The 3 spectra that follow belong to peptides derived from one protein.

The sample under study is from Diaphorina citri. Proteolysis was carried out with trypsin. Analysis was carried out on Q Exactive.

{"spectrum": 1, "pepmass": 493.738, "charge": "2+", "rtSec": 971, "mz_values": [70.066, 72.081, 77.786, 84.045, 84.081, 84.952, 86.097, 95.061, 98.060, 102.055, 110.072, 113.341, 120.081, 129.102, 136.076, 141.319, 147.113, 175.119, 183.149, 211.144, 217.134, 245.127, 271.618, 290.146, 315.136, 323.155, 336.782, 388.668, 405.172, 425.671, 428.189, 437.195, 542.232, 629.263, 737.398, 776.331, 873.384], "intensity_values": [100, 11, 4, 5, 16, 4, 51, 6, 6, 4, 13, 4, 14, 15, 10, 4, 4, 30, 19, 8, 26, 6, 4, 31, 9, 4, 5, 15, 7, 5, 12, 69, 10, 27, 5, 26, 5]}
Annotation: 70.066 Imm-P; 86.097 Imm-L/I; 110.072 Imm-H; 120.081 Imm-F; 175.119 y1; 183.149 a2; 211.144 b2; 217.134 internal PF-CO; 245.127 internal PF; 271.618 y4^2; 290.146 y2; 315.136 y5^2; 388.668 y6^2; 405.172 y3; 428.189 y7-H2O^2; 437.195 y7^2; 542.232 y4; 629.263 y5; 776.331 y6; 873.384 y7
Candidate peptides:
#1 LPFSHDDR (very strong)

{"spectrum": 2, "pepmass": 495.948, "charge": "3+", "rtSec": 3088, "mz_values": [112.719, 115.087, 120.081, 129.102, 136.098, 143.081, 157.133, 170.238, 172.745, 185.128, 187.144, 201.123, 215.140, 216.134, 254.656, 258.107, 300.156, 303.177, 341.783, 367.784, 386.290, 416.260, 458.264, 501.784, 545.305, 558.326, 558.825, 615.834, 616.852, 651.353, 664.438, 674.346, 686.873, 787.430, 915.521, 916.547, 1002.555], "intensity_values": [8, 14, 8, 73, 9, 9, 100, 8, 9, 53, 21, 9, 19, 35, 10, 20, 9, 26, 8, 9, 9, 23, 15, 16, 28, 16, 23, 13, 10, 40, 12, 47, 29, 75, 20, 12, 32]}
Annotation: 115.087 internal AA-CO; 143.081 internal AA; 157.133 a2; 185.128 b2; 201.123 internal LS; 216.134 internal SK; 258.107 internal AAD; 300.156 internal ADL; 303.177 y3; 416.260 y4; 458.264 y8^2; 501.784 y9^2; 545.305 y5; 558.326 y10^2; 615.834 y11^2; 651.353 y12^2; 674.346 y6; 686.873 y13^2; 787.430 y7; 915.521 y8; 1002.555 y9
Candidate peptides:
#1 LAADLSKLEEIAGR (very strong)

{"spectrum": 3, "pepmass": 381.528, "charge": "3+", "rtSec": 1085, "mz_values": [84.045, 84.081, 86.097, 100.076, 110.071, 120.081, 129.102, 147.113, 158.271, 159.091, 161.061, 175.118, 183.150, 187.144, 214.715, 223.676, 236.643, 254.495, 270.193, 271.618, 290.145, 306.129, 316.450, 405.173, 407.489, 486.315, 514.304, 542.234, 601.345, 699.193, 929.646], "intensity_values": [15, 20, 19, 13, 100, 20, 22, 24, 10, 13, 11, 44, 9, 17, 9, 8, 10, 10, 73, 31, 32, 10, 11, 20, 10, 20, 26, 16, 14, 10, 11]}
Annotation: 86.097 Imm-L/I; 110.071 Imm-H; 120.081 Imm-F; 175.118 y1; 270.193 b2; 271.618 y4^2; 290.145 y2; 306.129 y5-H2O^2; 405.173 y3; 486.315 a4; 514.304 b4; 542.234 y4; 601.345 b5
Candidate peptides:
#1 RLPFSHDDR (very strong)

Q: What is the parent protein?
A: arginine kinase (LOC103508767, A0A3Q0J1H2).

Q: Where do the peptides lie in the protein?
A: RLPFSHDDR (286-294), LPFSHDDR (287-294), LAADLSKLEEIAGR (320-333).

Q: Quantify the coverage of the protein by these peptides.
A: The peptides cover 23 of the 339 residues, i.e. 7%.